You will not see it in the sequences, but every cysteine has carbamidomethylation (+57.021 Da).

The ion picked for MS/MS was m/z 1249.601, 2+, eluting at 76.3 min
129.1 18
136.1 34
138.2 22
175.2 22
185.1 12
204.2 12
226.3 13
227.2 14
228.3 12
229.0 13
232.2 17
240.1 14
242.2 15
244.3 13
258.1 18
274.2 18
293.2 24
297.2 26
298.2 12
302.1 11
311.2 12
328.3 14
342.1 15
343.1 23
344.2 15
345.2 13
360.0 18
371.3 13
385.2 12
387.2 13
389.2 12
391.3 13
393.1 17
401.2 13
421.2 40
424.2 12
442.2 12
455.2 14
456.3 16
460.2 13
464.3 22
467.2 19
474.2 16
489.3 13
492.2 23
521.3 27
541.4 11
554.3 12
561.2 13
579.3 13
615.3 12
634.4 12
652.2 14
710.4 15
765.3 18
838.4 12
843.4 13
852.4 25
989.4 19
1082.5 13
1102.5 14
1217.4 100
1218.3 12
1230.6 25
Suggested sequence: YEQACILYNLGALHSMLGAMDK (highly likely)
PTMs: only the fixed ones; Backbone bonds with an ion: 11 of 21; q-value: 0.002; Measured neutral mass: 2497.187 Da; Stretches of unproven order: Y1-E2, I6-L10, G11-A12, S15-M16, A19-K22
Fragment matches:
129.1 18 y_1-H2O
136.1 34 ?
138.2 22 ?
175.2 22 ?
185.1 12 ?
204.2 12 ?
226.3 13 ?
227.2 14 ?
228.3 12 ?
229.0 13 ?
232.2 17 ?
240.1 14 ?
242.2 15 ?
244.3 13 ?
258.1 18 ?
274.2 18 ?
293.2 24 b_2
297.2 26 ?
298.2 12 ?
302.1 11 ?
311.2 12 ?
328.3 14 ?
342.1 15 ?
343.1 23 ?
344.2 15 ?
345.2 13 ?
360.0 18 ?
371.3 13 ?
385.2 12 ?
387.2 13 ?
389.2 12 ?
391.3 13 ?
393.1 17 y_3 or a_3
401.2 13 ?
421.2 40 b_3
424.2 12 ?
442.2 12 ?
455.2 14 ?
456.3 16 ?
460.2 13 ?
464.3 22 y_4
467.2 19 ?
474.2 16 b_4-H2O
489.3 13 ?
492.2 23 b_4
521.3 27 y_5
541.4 11 ?
554.3 12 ?
561.2 13 ?
579.3 13 ?
615.3 12 ?
634.4 12 y_6
652.2 14 b_5
710.4 15 ?
765.3 18 y_7 or b_6
838.4 12 ?
843.4 13 ?
852.4 25 y_8
989.4 19 y_9
1082.5 13 ?
1102.5 14 y_10
1217.4 100 ?
1218.3 12 ?
1230.6 25 y_12

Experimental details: Sample source (organism): Homo sapiens. Sample conditions: run type: fraction series; strain: HCCLM3; material: cultured cells; health: hepatocellular carcinoma; medium: DMEM with 10% fetal bovine serum; extract: whole-cell lysate tryptic peptides, high-pH reversed-phase fractionated; fraction: 1. Digest: trypsin. Note that the data were acquired on Q Exactive HF with HCD fragmentation. The fragment scans are low resolution (about ±0.5 m/z).